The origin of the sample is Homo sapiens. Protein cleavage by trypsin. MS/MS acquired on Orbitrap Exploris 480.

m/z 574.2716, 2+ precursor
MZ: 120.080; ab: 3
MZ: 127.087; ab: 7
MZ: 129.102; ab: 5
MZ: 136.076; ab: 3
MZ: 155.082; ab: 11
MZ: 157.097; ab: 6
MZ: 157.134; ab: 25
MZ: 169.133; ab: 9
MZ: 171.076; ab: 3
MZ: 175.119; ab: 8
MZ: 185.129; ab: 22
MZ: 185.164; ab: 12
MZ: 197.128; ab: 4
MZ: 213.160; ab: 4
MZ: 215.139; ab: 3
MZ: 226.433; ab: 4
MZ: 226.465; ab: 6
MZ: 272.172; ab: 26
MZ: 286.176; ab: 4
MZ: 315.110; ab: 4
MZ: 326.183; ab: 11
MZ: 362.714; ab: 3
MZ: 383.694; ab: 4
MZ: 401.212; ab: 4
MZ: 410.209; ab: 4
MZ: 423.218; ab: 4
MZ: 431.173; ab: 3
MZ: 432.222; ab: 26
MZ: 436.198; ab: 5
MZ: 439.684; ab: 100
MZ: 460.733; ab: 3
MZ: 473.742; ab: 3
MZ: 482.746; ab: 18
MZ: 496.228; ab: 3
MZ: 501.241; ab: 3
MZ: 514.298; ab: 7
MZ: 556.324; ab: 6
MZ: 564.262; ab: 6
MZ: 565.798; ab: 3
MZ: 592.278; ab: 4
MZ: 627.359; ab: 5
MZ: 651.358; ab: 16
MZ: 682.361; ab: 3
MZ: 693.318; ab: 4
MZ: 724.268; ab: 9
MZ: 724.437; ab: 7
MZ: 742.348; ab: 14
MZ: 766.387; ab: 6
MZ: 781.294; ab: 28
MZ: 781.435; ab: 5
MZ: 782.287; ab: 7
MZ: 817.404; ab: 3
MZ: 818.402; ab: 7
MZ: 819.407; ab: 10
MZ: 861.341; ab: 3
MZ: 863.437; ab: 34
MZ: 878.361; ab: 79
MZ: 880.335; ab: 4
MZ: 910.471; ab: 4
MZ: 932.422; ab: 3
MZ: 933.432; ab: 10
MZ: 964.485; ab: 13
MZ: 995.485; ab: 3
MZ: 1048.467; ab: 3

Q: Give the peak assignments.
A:
m/z 129.102: a2
m/z 157.097: b2
m/z 175.119: y1
m/z 315.110: internal PGC[Carbamidomethyl]
m/z 431.173: y7-NH3(2+)
m/z 436.198: y3
m/z 439.684: y7(2+)
m/z 496.228: y8(2+)
m/z 564.262: y4
m/z 861.341: y7-NH3
m/z 878.361: y7
m/z 1048.467: y9

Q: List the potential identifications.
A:
- VGIPGC[Carbamidomethyl]QTC[Carbamidomethyl]R: almost certain

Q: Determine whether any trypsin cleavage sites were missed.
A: None present.

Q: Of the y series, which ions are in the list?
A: y1, y3, y4, y7, y8 and y9.

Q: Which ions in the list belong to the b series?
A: b2.

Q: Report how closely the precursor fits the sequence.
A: The calculated m/z comes out at 574.2710, for an error of +1.1 ppm.